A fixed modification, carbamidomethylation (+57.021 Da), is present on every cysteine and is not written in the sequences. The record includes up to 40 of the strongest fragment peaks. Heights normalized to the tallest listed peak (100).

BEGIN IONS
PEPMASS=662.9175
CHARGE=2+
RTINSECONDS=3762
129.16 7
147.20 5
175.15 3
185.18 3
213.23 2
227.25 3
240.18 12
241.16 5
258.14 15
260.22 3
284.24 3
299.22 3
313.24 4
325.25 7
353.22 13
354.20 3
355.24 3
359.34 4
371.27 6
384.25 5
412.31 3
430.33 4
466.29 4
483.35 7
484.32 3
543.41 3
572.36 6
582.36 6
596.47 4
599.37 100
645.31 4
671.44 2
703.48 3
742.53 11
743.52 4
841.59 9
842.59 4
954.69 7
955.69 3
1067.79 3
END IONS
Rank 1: EQILVAQLAVLK
Conf.: 99%
Modifications: none
Formula: C61H109N15O17
Calculated monoisotopic mass: 1323.8126 Da
Error: +5.9 ppm
Share of listed intensity explained: 42%
Bond coverage: 10 of 11
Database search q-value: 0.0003
Observed mass: 1323.820 Da
Order taken from the database: E1-Q2
Peak annotations:
- y1+, 147.20
- y2+, 260.22
- y3+, 359.34
- y4+, 430.33
- y5+, 543.41
- y6+, 671.44
- y7+, 742.53
- y8+, 841.59
- y9+, 954.69
- y10+, 1067.79
- b2+, 258.14
- b3+, 371.27
- b4+, 484.32
- y1-H2O+, 129.16
- y4-H2O+, 412.31
- b2-H2O+, 240.18
- b3-H2O+, 353.22
- b4-H2O+, 466.29
- y7+ 13C, 743.52
- y8+ 13C, 842.59
- y9+ 13C, 955.69

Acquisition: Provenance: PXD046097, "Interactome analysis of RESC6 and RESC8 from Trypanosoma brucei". The sample analysed here came from Trypanosoma brucei. Sample details: strain: procyclic form 29-13; material: mitochondrial extract; extract: streptavidin pulldown of biotinylated proteins; genotype: RESC8-TurboID, RESC14 RNAi. Enzyme used for proteolysis: trypsin. Acquisition details: instrument Orbitrap Fusion Lumos, fragmentation HCD. Expect fragment mass errors of up to 0.5 m/z.